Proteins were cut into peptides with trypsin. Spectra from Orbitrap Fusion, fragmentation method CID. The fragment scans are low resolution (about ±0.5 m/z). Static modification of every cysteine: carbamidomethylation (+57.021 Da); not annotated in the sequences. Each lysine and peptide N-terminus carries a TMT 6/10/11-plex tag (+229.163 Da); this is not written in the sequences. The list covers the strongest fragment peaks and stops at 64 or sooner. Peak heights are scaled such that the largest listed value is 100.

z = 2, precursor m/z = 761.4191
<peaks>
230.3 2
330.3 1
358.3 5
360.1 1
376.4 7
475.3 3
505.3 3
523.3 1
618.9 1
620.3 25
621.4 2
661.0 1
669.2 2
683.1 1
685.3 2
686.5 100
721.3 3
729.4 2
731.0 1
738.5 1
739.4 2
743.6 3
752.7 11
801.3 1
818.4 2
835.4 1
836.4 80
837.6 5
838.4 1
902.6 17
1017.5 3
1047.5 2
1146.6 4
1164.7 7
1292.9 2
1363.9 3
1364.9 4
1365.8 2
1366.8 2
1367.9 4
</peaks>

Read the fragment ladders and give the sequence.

The precursor has m/z 761.4191 and charge 2+, which gives a neutral mass of 1520.824 Da.

The y series goes from the C-terminus, and its starting value is water plus a proton (19.018):
y1 376.4: +357.4 = K(+229.16)
y2 475.3: +98.9 = V
y4 686.5: +211.2 = maybe N + P; order not shown
y6 902.6: +216.1 = maybe D + T, or E + S; order not shown
y7 1017.5: +114.9 = D
y8 1164.7: +147.2 = F
Difference between MH+ and the last y ion: 357.1 = Q with the terminal +229.16

b series (read from the N-terminus; start 1.007, a proton):
b2 505.3: +504.3 = maybe C(+57.02) + D, or F + Q, or M(+15.99) + Q, after taking off the terminal +229.16; order not shown
b3 620.3: +115.0 = D
b4 721.3: +101.0 = T
b5 836.4: +115.1 = D
b7 1047.5: +211.1 = maybe N + P; order not shown
Last b ion to MH+ minus water: 456.3 = maybe K(+229.16) + V; order not shown

Partial sequence: QFDTD(211.1 Da)VK.

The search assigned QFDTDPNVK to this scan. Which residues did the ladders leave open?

Gap 211.1 -> PN (211.096)
The peptide's calculated mass is 1520.824 Da.

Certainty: 0.99
Interpreted peaks: y1 (376.4); y2 (475.3); y4 (686.5); y6 (902.6); y7 (1017.5); y8 (1164.7); b2 (505.3); b3 (620.3); b4 (721.3); b5 (836.4); b7 (1047.5); b5-H2O (818.4); a1 (330.3); parent-H2O²⁺ (752.7); b3 M+1 (621.4); b5 M+1 (837.6)